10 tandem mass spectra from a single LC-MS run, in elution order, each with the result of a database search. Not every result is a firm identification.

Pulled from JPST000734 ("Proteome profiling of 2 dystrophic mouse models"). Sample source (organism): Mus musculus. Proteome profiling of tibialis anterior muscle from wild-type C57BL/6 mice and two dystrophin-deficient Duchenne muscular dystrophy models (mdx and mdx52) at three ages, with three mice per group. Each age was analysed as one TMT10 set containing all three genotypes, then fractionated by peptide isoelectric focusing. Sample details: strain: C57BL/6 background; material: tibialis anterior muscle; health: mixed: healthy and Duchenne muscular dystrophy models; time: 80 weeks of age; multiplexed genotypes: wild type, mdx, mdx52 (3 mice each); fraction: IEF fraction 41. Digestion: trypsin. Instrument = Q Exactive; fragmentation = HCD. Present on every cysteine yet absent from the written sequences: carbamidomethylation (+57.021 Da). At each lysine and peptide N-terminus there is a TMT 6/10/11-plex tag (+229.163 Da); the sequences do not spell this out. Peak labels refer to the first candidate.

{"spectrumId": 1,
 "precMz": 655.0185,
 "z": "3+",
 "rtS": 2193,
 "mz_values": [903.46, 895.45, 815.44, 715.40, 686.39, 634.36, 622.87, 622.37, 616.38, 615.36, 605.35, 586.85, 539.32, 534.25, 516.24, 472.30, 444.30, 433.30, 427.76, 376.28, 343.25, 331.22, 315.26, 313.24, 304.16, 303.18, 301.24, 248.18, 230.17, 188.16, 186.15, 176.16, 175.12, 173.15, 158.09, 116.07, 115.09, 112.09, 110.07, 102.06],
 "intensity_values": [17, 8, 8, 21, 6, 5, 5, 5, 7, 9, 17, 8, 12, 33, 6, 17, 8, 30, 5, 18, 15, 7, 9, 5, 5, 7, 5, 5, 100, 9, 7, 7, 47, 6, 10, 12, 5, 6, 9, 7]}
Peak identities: {"intact tag": 230.17, "y1": 175.12, "y4": 534.25, "b9²⁺": 715.40, "b2": 472.30, "b1": 343.25, "y1-NH3": 158.09, "b3": 615.36, "a1": 315.26, "a2": 444.30, "b6²⁺": 586.85, "b5": 815.44, "imm. E": 102.06, "b4": 686.39, "imm. R-NH3": 112.09, "y4-H2O": 516.24, "b7²⁺ M+1": 622.87, "b7²⁺": 622.37, "y2": 304.16}
Leading candidate: LEE[Methyl]AEKAADE[Methyl]SER [likely]; else LEE[Methyl]AEKAADESE[Methyl]R [long shot]
Same sequence; the site is what is uncertain.
Observed mass: 1962.034 Da

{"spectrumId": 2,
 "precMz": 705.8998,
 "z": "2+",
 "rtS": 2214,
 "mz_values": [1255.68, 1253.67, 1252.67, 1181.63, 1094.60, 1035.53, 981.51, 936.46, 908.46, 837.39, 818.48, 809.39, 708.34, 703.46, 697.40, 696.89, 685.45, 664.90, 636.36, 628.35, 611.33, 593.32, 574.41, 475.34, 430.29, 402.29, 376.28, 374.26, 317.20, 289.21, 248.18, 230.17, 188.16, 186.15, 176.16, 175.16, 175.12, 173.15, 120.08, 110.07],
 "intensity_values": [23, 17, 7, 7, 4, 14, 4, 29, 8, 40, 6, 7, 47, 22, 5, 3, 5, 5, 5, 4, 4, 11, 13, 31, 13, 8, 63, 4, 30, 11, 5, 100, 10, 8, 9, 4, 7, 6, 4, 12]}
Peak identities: {"intact tag": 230.17, "y1": 376.28, "b4": 708.34, "b5": 837.39, "y2": 475.34, "b1": 317.20, "b6": 936.46, "y4": 703.46, "b7": 1035.53, "b2": 430.29, "y3": 574.41, "a1": 289.21, "b3": 593.32, "a6": 908.46, "a2": 402.29, "a5": 809.39, "y5": 818.48, "y4-H2O": 685.45, "precursor-H2O²⁺ M+1": 697.40, "y6": 981.51, "y7": 1094.60, "precursor-H2O²⁺": 696.89}
Leading candidate: SLM[Dioxidation]DEVVK [very likely]
Calculated monoisotopic mass: 1409.7842 Da | Precursor mass error: +0.6 ppm | Protein's organism: Mus musculus | Observed mass: 1409.785 Da | Residues the ladder does not order: none

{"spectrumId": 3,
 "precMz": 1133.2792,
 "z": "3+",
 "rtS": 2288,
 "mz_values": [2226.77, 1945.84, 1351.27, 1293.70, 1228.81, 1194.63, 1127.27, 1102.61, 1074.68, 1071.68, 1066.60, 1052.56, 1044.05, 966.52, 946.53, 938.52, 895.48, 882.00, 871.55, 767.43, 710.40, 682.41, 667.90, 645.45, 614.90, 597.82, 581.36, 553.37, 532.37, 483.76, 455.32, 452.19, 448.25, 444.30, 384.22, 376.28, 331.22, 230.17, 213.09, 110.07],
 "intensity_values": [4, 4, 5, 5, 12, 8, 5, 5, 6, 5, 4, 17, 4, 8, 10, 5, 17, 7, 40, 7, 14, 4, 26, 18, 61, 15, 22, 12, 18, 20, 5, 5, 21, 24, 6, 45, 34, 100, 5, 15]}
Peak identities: {"intact tag": 230.17, "y7²⁺": 614.90, "y1": 376.28, "y6": 871.55, "b1": 331.22, "b2": 444.30, "b3": 581.36, "b6²⁺": 448.25, "b7²⁺": 483.76, "y3": 532.37, "y4": 645.45, "b6": 895.48, "y16²⁺": 1052.56, "b9²⁺": 597.82, "imm. H": 110.07, "b4": 710.40, "y7": 1228.81, "a3": 553.37, "y14²⁺": 946.53, "b9": 1194.63, "b7": 966.52, "y13²⁺": 882.00, "b5": 767.43, "b5²⁺": 384.22, "int. PD": 213.09, "b10": 1293.70, "precursor-NH3³⁺": 1127.27, "a7": 938.52, "int. HEGQ": 452.19, "int. KP": 455.32, "a4": 682.41, "y16-NH3²⁺": 1044.05}
Leading candidate: TLHEGQAVEVPDESSSSADKPELGVK as its M+1 isotope [near certain]
Calculated monoisotopic mass: 3395.8029 Da | Protein's organism: Mus musculus | Observed mass: 3396.816 Da (M+1 peak) | Residues the ladder does not order: V8-E9, P11-D12, S14-D19, P21-E22, G24-V25

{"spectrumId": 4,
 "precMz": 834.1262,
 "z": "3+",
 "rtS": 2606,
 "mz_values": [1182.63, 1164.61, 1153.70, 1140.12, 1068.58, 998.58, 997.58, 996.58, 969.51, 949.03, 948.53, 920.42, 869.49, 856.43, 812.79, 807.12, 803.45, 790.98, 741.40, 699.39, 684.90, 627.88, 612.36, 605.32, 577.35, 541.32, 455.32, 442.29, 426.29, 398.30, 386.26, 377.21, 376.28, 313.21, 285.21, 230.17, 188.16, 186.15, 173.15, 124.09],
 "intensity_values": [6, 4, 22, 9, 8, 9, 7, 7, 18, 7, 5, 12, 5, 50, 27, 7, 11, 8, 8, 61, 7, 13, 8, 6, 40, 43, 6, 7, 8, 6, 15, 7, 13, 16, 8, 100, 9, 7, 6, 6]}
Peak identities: {"intact tag": 230.17, "y4": 699.39, "b6-CH4SO": 856.43, "b3-CH4SO": 541.32, "y6²⁺": 577.35, "precursor-CH4SO³⁺": 812.79, "y6": 1153.70, "b7-CH4SO": 969.51, "y1": 376.28, "y7²⁺": 627.88, "b6": 920.42, "b8-CH4SO": 1068.58, "b5-CH4SO": 741.40, "b2-CH4SO": 426.29, "y10²⁺": 790.98, "b4-CH4SO": 612.36, "b1": 377.21, "y8²⁺": 684.90, "y13²⁺ M+1": 949.03, "b3": 605.32, "b9-CH4SO": 1182.63, "y13²⁺": 948.53}
Leading candidate: M[Oxidation]LDAEDIVNTPKPD[Dehydrated]EK [likely]; else M[Oxidation]LDAEDIVNTPKPDE[Dehydrated]K [long shot]
Same sequence; the site is what is uncertain.
Protein's organism: Mus musculus | Observed mass: 2499.357 Da

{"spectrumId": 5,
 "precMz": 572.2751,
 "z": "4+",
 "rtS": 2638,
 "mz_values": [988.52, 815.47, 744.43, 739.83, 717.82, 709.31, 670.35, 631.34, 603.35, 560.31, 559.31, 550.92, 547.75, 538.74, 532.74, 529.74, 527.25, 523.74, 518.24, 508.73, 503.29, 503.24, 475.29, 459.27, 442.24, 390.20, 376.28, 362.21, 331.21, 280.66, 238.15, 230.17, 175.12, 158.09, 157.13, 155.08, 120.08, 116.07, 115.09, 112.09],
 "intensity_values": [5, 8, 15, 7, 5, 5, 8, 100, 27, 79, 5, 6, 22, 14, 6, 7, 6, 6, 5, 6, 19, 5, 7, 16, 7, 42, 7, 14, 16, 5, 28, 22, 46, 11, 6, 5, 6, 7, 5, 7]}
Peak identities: {"b4": 631.34, "b3": 560.31, "y1": 175.12, "b1": 390.20, "a4": 603.35, "intact tag": 230.17, "y11²⁺": 547.75, "b2": 503.29, "y3": 331.21, "y4": 459.27, "b5": 744.43, "a1": 362.21, "y11-H2O²⁺": 538.74, "y1-NH3": 158.09, "b6": 815.47, "a2": 475.29, "y4-NH3": 442.24, "imm. R-NH3": 112.09, "int. PG": 155.08}
Leading candidate: CIGAIAM[Oxidation]TEPGAGSDLQGVR, carrying a calcium ion in place of two protons (+37.947 Da) at an undetermined site [likely]; else CIGAIAMTEP[Oxidation]GAGSDLQGVR, carrying a calcium ion in place of two protons (+37.947 Da) at an undetermined site [long shot]
Same sequence; the site is what is uncertain.
Protein's organism: Mus musculus | Observed mass: 2285.071 Da

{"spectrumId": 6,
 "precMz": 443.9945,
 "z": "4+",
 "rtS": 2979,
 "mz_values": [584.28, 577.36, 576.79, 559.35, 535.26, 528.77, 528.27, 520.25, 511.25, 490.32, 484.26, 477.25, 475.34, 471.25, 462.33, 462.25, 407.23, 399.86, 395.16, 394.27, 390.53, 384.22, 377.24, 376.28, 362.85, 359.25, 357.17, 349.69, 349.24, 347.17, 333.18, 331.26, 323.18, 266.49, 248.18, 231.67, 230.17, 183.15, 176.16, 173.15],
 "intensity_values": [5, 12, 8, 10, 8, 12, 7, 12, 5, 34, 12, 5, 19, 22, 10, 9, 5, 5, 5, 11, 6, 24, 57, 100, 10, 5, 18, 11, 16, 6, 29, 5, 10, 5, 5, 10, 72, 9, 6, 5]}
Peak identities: {"y1": 376.28, "intact tag": 230.17, "b1": 377.24, "b2": 490.32, "y2": 475.34, "a1": 349.24, "b3": 577.36, "a2": 462.33, "b3-H2O": 559.35, "y1-NH3": 359.25}
Leading candidate: FISPLEDQTVK + a calcium ion in place of two protons (+37.947 Da) (site open) [very likely]
Protein's organism: Mus musculus | Observed mass: 1771.949 Da

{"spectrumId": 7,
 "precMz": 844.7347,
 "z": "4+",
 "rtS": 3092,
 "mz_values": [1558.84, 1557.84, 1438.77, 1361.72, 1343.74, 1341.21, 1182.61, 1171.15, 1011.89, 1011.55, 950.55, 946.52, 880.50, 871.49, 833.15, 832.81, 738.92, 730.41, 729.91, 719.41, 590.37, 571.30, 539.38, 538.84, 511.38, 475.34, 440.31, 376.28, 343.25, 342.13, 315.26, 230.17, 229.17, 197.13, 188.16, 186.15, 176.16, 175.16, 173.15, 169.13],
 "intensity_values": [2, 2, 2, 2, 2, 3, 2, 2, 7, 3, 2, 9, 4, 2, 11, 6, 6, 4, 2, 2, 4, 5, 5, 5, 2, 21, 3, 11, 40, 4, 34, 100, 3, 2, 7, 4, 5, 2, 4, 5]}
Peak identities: {"intact tag": 230.17, "b1": 343.25, "a1": 315.26, "y2": 475.34, "y15³⁺ M+1": 833.15, "y1": 376.28, "y18³⁺": 946.52, "y20³⁺": 1011.89, "y15³⁺": 832.81, "y8²⁺": 738.92, "b3": 539.38, "y5²⁺": 538.84, "int. PV-CO": 169.13, "y8-NH3²⁺": 730.41, "y3": 590.37, "int. PED": 342.13, "b6": 880.50, "b2": 440.31, "y4": 719.41, "b13²⁺": 950.55, "y8-H2O²⁺": 729.91, "a3": 511.38, "int. PV": 197.13}
Leading candidate: IPVPEDKYTALVDQEE[Methyl]KEDVK [toss-up]; else IPVPEDKYTALVDQE[Methyl]EKEDVK [toss-up]
Same sequence; the site is what is uncertain.
Protein's organism: Mus musculus | Observed mass: 3374.910 Da

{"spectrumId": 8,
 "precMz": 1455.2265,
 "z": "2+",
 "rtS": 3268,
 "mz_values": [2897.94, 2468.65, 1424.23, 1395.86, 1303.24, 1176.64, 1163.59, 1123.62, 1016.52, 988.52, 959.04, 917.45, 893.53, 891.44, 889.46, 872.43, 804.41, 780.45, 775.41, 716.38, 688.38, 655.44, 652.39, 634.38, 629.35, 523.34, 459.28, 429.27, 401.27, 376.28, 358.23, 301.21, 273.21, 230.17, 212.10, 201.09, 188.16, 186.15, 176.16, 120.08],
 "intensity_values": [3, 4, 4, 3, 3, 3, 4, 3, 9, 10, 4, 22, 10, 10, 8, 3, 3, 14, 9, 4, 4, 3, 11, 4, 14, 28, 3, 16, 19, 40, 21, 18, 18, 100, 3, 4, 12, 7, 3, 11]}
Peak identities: {"intact tag": 230.17, "y1": 376.28, "y2": 523.34, "b8": 917.45, "b2": 358.23, "a3": 401.27, "b1": 301.21, "a1": 273.21, "b3": 429.27, "y4": 780.45, "b5": 629.35, "y3": 652.39, "imm. F": 120.08, "a9": 988.52, "y5": 893.53, "b9": 1016.52, "a8": 889.46, "b10": 1163.59, "a6": 688.38, "b6": 716.38, "int. E[Methyl]G": 201.09, "y3-H2O": 634.38}
Leading candidate: AGAE[Methyl]GSSNVFSM[Oxidation]FDQTQIQEFK [very likely]
Calculated monoisotopic mass: 2908.4319 Da | Precursor mass error: +2.3 ppm | Protein's organism: Mus musculus | Observed mass: 2908.438 Da | Residues the ladder does not order: E4-G5, S7-N8, S11-Q17

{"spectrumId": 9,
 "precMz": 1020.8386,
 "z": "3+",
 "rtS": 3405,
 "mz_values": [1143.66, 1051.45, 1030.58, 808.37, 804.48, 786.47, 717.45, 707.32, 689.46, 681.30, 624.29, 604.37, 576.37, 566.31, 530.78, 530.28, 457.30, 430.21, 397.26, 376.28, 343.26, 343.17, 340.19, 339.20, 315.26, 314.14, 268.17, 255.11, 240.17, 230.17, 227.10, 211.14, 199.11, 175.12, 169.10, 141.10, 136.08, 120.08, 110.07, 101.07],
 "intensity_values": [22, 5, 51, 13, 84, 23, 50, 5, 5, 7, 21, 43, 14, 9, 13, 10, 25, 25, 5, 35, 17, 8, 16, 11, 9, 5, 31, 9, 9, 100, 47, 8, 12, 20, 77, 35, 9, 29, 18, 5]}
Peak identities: {"intact tag": 230.17, "b5": 804.48, "int. PA": 169.10, "b7": 1030.58, "b4": 717.45, "int. PE": 227.10, "b3": 604.37, "int. PA-CO": 141.10, "int. PAV": 268.17, "imm. F": 120.08, "b2": 457.30, "y4": 430.21, "b5-H2O": 786.47, "b8": 1143.66, "y6": 624.29, "y1": 175.12, "imm. H": 110.07, "b1": 343.26, "int. PEL": 340.19, "a3": 576.37, "y8-CH4SO": 808.37, "int. PE-CO": 199.11, "int. PAVA": 339.20, "y2-NH3": 255.11, "a1": 315.26, "y3": 343.17, "int. LP": 211.14, "int. SPE": 314.14, "y7-CH4SO": 707.32, "a4": 689.46, "y10-CH4SO": 1051.45}
Leading candidate: LNFLSPELPAVAEFSTNETM[Oxidation]GHSAD[Dehydrated]R [long shot]
Observed mass: 3059.494 Da

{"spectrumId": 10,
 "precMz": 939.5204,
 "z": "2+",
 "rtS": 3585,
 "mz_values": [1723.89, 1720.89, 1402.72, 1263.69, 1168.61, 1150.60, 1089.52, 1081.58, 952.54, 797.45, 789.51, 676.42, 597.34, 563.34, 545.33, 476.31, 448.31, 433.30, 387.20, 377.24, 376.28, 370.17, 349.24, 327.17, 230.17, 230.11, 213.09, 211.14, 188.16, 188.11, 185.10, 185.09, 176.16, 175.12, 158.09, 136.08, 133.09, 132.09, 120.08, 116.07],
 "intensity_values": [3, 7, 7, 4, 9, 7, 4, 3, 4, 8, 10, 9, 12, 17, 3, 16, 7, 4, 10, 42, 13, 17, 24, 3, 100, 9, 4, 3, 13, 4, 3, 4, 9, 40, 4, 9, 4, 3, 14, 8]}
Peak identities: {"intact tag": 230.17, "b1": 377.24, "y1": 175.12, "a1": 349.24, "b3": 563.34, "y3-NH3": 370.17, "b2": 476.31, "imm. F": 120.08, "y5": 597.34, "y3": 387.20, "b5": 789.51, "b8": 1168.61, "b4": 676.42, "y7": 797.45, "a2": 448.31, "y12": 1402.72, "b8-H2O": 1150.60, "y1-NH3": 158.09, "b6": 952.54, "int. PD-CO": 185.09, "y9": 1089.52, "int. PD": 213.09, "b9-H2O": 1263.69, "b7": 1081.58, "int. IP": 211.14, "b3-H2O": 545.33}
Leading candidate: FVSILM[Dioxidation]ESIPLPDR [very likely]
Calculated monoisotopic mass: 1877.0171 Da | Precursor mass error: +4.9 ppm | Protein's organism: Mus musculus | Observed mass: 1877.026 Da | Residues the ladder does not order: P10-L11, P12-D13